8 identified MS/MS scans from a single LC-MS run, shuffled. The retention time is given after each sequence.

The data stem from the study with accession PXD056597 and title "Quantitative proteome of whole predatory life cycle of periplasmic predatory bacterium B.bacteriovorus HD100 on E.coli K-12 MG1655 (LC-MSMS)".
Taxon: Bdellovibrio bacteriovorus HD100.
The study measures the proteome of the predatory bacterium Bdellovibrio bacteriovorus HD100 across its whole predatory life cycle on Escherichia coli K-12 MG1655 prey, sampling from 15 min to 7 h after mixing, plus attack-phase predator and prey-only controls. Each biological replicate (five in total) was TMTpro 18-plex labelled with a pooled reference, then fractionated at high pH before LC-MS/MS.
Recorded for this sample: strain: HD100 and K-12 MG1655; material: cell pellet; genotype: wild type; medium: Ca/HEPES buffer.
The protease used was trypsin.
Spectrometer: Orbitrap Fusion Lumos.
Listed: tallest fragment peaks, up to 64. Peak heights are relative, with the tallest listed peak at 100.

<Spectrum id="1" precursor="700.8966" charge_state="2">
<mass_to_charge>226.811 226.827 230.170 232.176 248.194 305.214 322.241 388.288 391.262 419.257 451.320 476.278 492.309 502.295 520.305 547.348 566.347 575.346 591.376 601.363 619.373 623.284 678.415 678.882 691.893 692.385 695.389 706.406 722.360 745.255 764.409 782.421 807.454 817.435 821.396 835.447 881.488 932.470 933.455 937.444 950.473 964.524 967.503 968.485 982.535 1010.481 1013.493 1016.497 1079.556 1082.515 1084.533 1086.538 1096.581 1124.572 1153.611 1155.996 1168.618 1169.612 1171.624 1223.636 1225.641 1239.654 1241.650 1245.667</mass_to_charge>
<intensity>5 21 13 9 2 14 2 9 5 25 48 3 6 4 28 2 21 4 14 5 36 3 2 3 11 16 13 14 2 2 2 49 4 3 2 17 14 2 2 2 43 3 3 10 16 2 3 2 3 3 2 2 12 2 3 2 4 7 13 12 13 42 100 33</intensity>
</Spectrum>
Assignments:
451.320: y1 +K[TMTpro]
566.347: y2 +D
695.389: y3 +E
782.421: y4 +S
881.488: y5 +V
982.535: y6 +T
419.257: b1 +[TMTpro]-N
520.305: b2 +T
619.373: b3 +V
706.406: b4 +S
835.447: b5 +E
950.473: b6 +D
764.409: y4-H2O
964.524: y6-H2O
502.295: b2-H2O
601.363: b3-H2O
817.435: b5-H2O
932.470: b6-H2O
933.455: b6-NH3
391.262: a1
492.309: a2
591.376: a3
807.454: a5
691.893: prec-H2O++
692.385: prec-NH3++
305.214: intact tag
Likeliest peptide: [TMTpro]-NTVSEDK[TMTpro] (confidence 99%)
RT: 36.2 min

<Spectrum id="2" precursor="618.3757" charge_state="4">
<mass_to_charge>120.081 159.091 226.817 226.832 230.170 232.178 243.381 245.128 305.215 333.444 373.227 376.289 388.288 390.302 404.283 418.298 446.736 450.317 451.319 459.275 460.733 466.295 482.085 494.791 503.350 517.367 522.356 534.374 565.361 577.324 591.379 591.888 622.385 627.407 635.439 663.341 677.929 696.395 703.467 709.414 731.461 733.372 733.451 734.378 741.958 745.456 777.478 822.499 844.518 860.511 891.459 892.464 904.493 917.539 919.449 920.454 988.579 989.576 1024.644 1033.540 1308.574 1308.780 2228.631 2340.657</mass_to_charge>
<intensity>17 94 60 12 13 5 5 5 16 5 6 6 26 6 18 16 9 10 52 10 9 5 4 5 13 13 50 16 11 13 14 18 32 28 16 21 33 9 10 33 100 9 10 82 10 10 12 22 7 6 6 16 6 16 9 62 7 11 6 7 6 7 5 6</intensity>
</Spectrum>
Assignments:
451.319: y1 +K[TMTpro]
522.356: y2 +A
635.439: y3 +I
534.374: y4++ +K[TMTpro]
591.888: y5++ +D
627.407: y6++ +A
677.929: y7++ +T
741.958: y8++ +Q
777.478: y9++ +A
404.283: b1 +[TMTpro]-V
503.350: b2 +V
731.461: b4 +DI
917.539: b5 +W
988.579: b6 +A
733.451: y8-NH3++
376.289: a1
703.467: a4
159.091: imm W
305.215: intact tag
Likeliest peptide: [TMTpro]-VVDIWAQTADK[TMTpro]IAK[TMTpro] (confidence 99%)
RT: 85.5 min

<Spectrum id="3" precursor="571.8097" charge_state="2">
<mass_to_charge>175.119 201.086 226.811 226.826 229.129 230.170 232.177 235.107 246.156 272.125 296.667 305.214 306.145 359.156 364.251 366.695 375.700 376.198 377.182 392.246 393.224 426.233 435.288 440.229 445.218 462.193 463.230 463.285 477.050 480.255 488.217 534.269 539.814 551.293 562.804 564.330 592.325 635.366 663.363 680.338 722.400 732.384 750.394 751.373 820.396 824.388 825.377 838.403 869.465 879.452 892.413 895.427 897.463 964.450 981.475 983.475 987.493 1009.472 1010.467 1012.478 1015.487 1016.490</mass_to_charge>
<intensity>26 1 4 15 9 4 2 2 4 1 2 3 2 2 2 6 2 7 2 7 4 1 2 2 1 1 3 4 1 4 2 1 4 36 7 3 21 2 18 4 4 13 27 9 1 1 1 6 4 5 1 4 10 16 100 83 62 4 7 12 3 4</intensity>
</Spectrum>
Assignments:
175.119: y1 +R
246.156: y2 +A
393.224: y3 +F
480.255: y4 +S
551.293: y5 +A
680.338: y6 +E
751.373: y7 +A
392.246: b1 +[TMTpro]-S
463.285: b2 +A
592.325: b3 +E
663.363: b4 +A
750.394: b5 +S
897.463: b6 +F
229.129: y2-NH3
463.230: y4-NH3
534.269: y5-NH3
732.384: b5-H2O
879.452: b6-H2O
364.251: a1
435.288: a2
564.330: a3
635.366: a4
722.400: a5
869.465: a6
562.804: prec-H2O++
272.125: internal AEA
306.145: internal ASF
359.156: internal AEAS
377.182: internal ASFA
305.214: intact tag
Likeliest peptide: [TMTpro]-SAEASFAR (confidence 99%)
RT: 38.7 min

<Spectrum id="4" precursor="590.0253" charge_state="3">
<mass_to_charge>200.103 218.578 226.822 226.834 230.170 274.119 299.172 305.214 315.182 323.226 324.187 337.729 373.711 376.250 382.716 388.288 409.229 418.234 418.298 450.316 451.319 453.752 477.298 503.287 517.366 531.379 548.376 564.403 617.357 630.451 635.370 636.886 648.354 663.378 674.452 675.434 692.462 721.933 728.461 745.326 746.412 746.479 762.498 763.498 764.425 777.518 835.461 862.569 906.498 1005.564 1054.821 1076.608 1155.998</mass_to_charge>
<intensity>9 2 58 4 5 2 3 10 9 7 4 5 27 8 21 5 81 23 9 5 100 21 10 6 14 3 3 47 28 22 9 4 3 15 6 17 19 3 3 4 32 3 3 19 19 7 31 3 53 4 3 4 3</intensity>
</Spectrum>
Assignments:
451.319: y1 +K[TMTpro]
564.403: y2 +I
692.462: y3 +Q
763.498: y4 +A
862.569: y5 +V
376.250: b1 +[TMTpro]-A
477.298: b2 +T
663.378: b3 +W
764.425: b4 +T
835.461: b5 +A
906.498: b6 +A
1005.564: b7 +V
1076.608: b8 +A
674.452: y3-H2O
675.434: y3-NH3
746.412: b4-H2O
200.103: internal AQ
299.172: internal VAQ
305.214: intact tag
Likeliest peptide: [TMTpro]-ATWTAAVAQIK[TMTpro] (confidence 99%)
RT: 76.2 min

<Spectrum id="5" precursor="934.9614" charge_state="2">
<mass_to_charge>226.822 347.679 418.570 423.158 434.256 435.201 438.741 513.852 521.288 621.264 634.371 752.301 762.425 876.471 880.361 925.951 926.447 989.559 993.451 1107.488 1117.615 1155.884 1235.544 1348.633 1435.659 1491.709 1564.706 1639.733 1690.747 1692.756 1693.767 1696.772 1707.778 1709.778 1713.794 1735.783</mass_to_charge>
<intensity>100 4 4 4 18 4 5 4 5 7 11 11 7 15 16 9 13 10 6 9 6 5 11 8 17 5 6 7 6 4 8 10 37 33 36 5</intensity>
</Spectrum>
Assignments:
435.201: y3 +MER
621.264: y5 +GE
752.301: y6 +M
880.361: y7 +Q
993.451: y8 +I
1107.488: y9 +N
1235.544: y10 +Q
1348.633: y11 +L
1435.659: y12 +S
434.256: b1 +[TMTpro]-E
521.288: b2 +S
634.371: b3 +L
762.425: b4 +Q
876.471: b5 +N
989.559: b6 +I
1117.615: b7 +Q
925.951: prec-H2O++
926.447: prec-NH3++
Likeliest peptide: [TMTpro]-ESLQNIQMGEMER (confidence 99%)
RT: 60.6 min

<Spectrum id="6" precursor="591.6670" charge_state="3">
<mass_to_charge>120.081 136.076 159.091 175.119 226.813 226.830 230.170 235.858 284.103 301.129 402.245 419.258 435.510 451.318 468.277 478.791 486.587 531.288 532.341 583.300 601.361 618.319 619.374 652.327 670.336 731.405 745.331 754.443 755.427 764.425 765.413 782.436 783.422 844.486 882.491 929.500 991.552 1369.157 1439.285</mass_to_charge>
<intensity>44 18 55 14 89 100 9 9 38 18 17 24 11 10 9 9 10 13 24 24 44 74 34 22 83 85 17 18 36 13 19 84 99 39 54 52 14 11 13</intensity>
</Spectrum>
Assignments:
175.119: y1 +R
402.245: y3 +LN
531.288: y4 +E
618.319: y5 +S
731.405: y6 +I
844.486: y7 +L
991.552: y8 +F
419.258: b1 +[TMTpro]-N
532.341: b2 +L
619.374: b3 +S
782.436: b4 +Y
929.500: b5 +F
601.361: b3-H2O
764.425: b4-H2O
765.413: b4-NH3
754.443: a4
120.081: imm F
136.076: imm Y
Likeliest peptide: [TMTpro]-NLSYFLISELNR (confidence 99%)
RT: 89.1 min

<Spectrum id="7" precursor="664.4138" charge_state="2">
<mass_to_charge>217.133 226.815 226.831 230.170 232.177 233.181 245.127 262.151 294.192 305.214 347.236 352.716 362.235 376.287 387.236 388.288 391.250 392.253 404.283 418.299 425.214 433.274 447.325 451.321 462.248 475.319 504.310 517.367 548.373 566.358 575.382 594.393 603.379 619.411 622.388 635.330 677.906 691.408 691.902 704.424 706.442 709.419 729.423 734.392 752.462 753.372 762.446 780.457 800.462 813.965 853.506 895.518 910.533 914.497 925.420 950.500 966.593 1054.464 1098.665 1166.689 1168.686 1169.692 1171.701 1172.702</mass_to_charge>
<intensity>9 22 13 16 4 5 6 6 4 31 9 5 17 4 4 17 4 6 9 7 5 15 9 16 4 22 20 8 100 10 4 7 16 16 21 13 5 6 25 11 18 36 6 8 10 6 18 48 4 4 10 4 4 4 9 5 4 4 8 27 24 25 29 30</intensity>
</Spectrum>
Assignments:
451.321: y1 +K[TMTpro]
548.373: y2 +P
619.411: y3 +A
706.442: y4 +S
853.506: y5 +F
966.593: y6 +L
362.235: b1 +[TMTpro]-G
475.319: b2 +L
622.388: b3 +F
709.419: b4 +S
780.457: b5 +A
691.408: b4-H2O
762.446: b5-H2O
447.325: a2
594.393: a3
752.462: a5
305.214: intact tag
Likeliest peptide: [TMTpro]-GLFSAPK[TMTpro] (confidence 99%)
RT: 66.0 min

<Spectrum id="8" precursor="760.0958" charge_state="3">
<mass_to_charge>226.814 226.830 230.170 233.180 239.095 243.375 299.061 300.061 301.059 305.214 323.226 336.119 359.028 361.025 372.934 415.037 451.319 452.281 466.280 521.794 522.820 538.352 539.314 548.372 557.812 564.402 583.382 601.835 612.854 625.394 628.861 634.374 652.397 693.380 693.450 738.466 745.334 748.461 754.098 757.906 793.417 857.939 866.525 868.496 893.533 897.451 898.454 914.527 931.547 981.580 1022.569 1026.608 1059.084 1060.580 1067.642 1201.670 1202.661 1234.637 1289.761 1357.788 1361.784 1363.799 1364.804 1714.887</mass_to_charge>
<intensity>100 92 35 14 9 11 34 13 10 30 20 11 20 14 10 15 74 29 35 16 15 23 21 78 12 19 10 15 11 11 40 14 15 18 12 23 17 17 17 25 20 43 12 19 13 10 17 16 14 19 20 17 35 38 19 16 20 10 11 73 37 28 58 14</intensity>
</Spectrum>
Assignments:
451.319: y1 +K[TMTpro]
564.402: y2 +I
693.450: y3 +E
893.533: y5 +EA
1022.569: y6 +E
1234.637: y8 +PD
931.547: b5
466.280: b5++
522.820: b6++ +I
628.861: b8++ +PD
693.380: b9++ +E
757.906: b10++ +E
793.417: b11++ +A
1714.887: b12 +E
857.939: b12++
914.527: b5-NH3
1026.608: b6-H2O
754.098: prec-H2O+++
305.214: intact tag
Likeliest peptide: [TMTpro]-IDRIEIPDEEAEIK[TMTpro] (confidence 99%)
RT: 71.3 min